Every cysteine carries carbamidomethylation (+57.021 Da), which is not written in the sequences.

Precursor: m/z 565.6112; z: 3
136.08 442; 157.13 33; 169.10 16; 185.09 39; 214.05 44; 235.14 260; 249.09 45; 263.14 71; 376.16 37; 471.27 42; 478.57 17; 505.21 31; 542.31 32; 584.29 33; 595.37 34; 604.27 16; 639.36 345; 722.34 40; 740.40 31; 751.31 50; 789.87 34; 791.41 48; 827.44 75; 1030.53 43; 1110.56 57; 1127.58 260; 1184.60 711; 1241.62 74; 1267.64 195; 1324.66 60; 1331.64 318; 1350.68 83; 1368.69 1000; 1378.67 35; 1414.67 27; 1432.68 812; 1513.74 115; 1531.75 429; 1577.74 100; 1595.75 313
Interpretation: VYTAARELCEHFAK (outside chance, 30%)
Peak assignments:
136.08 442 = immonium Y; 157.13 33 = unknown; 169.10 16 = unknown; 185.09 39 = unknown; 214.05 44 = unknown; 235.14 260 = a2; 249.09 45 = unknown; 263.14 71 = b2; 376.16 37 = unknown; 471.27 42 = unknown; 478.57 17 = unknown; 505.21 31 = unknown; 542.31 32 = unknown; 584.29 33 = unknown; 595.37 34 = unknown; 604.27 16 = unknown; 639.36 345 = unknown; 722.34 40 = unknown; 740.40 31 = unknown; 751.31 50 = unknown; 789.87 34 = y13-NH3^2; 791.41 48 = b7; 827.44 75 = unknown; 1030.53 43 = unknown; 1110.56 57 = unknown; 1127.58 260 = unknown; 1184.60 711 = unknown; 1241.62 74 = unknown; 1267.64 195 = unknown; 1324.66 60 = unknown; 1331.64 318 = y11; 1350.68 83 = unknown; 1368.69 1000 = unknown; 1378.67 35 = unknown; 1414.67 27 = y12-H2O; 1432.68 812 = y12; 1513.74 115 = unknown; 1531.75 429 = unknown; 1577.74 100 = y13-H2O; 1595.75 313 = y13

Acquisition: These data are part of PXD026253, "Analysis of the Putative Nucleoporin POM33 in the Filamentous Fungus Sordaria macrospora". This sample is of Sordaria macrospora origin. Experimental condition: material: mycelium; medium: biomalt maize medium (BMM), liquid; time: 3 days growth; extract: anti-TagRFP-T pulldown, in-gel tryptic digest. Peptides were generated by digestion with trypsin. The spectra were recorded on Q Exactive HF. Fragment peaks have been charge-reduced to 1+ wherever their charge could be determined.